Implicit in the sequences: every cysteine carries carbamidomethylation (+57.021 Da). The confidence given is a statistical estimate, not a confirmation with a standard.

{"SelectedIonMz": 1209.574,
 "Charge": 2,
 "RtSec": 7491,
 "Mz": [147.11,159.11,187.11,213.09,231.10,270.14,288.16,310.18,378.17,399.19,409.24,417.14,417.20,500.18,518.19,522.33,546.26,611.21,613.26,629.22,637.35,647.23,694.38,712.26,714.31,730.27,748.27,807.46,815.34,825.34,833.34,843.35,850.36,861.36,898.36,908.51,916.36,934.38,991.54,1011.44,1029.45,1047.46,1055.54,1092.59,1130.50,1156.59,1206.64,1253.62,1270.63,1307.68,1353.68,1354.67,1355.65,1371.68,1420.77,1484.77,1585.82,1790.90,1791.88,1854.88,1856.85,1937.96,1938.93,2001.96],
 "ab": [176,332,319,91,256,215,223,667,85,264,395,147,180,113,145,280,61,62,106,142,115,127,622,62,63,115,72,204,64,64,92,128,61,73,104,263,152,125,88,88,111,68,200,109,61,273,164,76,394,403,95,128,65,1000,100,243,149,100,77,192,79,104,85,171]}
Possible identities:
1. SVTEFN(-nh3)GDTITNTM(ox)TLGDIVYK | 0.70
Measured neutral mass: 2417.133 Da
Assigned peaks: 147.11: y_1 +K; 310.18: y_2 +Y; 409.24: y_3 +V; 522.33: y_4 +I; 637.35: y_5 +D; 694.38: y_6 +G; 807.46: y_7 +L; 908.51: y_8 +T; 1055.54: y_9 +M(ox); 1156.59: y_10 +T; 1270.63: y_11 +N; 1371.68: y_12 +T; 1484.77: y_13 +I; 1585.82: y_14 +T; 1854.88: y_17 +N(-nh3)GD; 2001.96: y_18 +F; 187.11: b_2 +SV; 288.16: b_3 +T; 417.20: b_4 +E; 934.38: b_9; 1047.46: b_10 +I; 991.54: y_9-CH4SO; 1092.59: y_10-CH4SO; 1206.64: y_11-CH4SO; 1307.68: y_12-CH4SO; 1353.68: y_12-H2O; 1354.67: y_12-NH3; 1420.77: y_13-CH4SO; 1937.96: y_18-CH4SO; 270.14: b_3-H2O; 399.19: b_4-H2O; 546.26: b_5-H2O; 916.36: b_9-H2O; 1029.45: b_10-H2O; 1130.50: b_11-H2O; 159.11: a_2; 213.09: int. TE-H2O; 231.10: int. TE; 378.17: int. TEF; 417.14: int. FN(-nh3)GD

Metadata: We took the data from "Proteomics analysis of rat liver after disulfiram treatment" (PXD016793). The biological source of the sample is Rattus norvegicus. Conditions of this sample: strain: Sprague-Dawley; material: liver; treatment: none (standard diet alone); dose: 0 mg/kg body weight; medium: standard diet; time: 12 weeks. Digestion of the proteins employed trypsin. Spectra were recorded on Q Exactive using HCD fragmentation.